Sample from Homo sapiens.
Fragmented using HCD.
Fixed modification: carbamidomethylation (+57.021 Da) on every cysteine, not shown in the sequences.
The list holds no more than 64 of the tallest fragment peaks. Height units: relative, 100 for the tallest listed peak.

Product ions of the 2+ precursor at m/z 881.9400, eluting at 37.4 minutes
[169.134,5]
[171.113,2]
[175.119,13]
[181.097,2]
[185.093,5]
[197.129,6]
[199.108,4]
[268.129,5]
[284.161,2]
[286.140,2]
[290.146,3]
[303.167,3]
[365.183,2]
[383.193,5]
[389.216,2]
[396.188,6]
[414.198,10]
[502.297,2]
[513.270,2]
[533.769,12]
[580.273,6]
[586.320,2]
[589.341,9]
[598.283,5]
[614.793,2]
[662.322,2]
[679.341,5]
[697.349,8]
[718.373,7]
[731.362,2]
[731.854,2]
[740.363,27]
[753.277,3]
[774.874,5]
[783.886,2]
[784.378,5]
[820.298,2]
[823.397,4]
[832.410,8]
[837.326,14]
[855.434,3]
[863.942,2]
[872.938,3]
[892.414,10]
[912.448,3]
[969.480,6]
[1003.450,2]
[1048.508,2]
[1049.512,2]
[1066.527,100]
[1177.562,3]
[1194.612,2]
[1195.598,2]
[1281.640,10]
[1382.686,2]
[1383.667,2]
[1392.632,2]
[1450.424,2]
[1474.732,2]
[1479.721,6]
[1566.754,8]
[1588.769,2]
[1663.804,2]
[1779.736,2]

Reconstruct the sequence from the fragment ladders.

The precursor appears at m/z 881.9400 with charge 2+; its neutral mass is 1761.865 Da.

y series, read from the C-terminus, beginning at water plus a proton (19.018):
y1 175.119: +156.101 = R
y2 290.146: +115.027 = D
y3 389.216: +99.070 = V
y4 502.297: +113.081 = L/I
y5 589.341: +87.044 = S
y6 718.373: +129.032 = E
y7 855.434: +137.061 = H
y8 912.448: +57.014 = G
y9 969.480: +57.032 = G
y10 1066.527: +97.047 = P
y? 1479.721: +413.194 = an unassigned stretch
y? 1566.754: +87.033 = S
y? 1663.804: +97.050 = P
Going from the last y ion to the whole peptide (MH+): 99.07 = V

b ladder from the N-terminus, baseline proton = 1.007:
b2 197.129: +196.122 = perhaps P + V (order unknown)
b3 284.161: +87.032 = S
b? 697.349: +413.188 = an unassigned stretch
b? 1588.769: +891.420 = an unassigned stretch
The last b ion falls 156.09 short of MH+ minus water, which corresponds to R

So far the sequence reads VPS[413.188]PGGHESLVDR, with masses in place of the unread parts. I and L are not distinguished.

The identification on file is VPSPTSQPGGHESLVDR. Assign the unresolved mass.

413.188: PTSQ, 413.191 by calculation
The whole peptide comes to 1761.865 Da, against 1761.865 measured.

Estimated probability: 0.99
Marked peaks: 169.134 a2 | 171.113 PT-CO internal | 175.119 y1 | 181.097 PT-H2O internal | 185.093 PS internal | 197.129 b2 | 199.108 PT internal | 268.129 SPT-H2O internal | 284.161 b3 | 286.140 SPT internal | 290.146 y2 | 383.193 PSPT internal | 389.216 y3 | 414.198 PTSQ internal | 502.297 y4 | 533.769 y10 2+ | 589.341 y5 | 598.283 PSPTSQ internal | 679.341 b7-H2O | 697.349 b7 | 718.373 y6 | 731.362 y14-H2O 2+ | 731.854 y14-NH3 2+ | 740.363 y14 2+ | 774.874 y15-H2O 2+ | 783.886 y15 2+ | 823.397 y16-H2O 2+ | 832.410 y16 2+ | 855.434 y7 | 872.938 p-H2O 2+ | 912.448 y8 | 969.480 y9 | 1048.508 y10-H2O | 1049.512 y10-NH3 | 1066.527 y10 | 1177.562 y11-NH3 | 1281.640 y12 | 1382.686 y13 | 1479.721 y14 | 1566.754 y15 | 1588.769 b16 | 1663.804 y16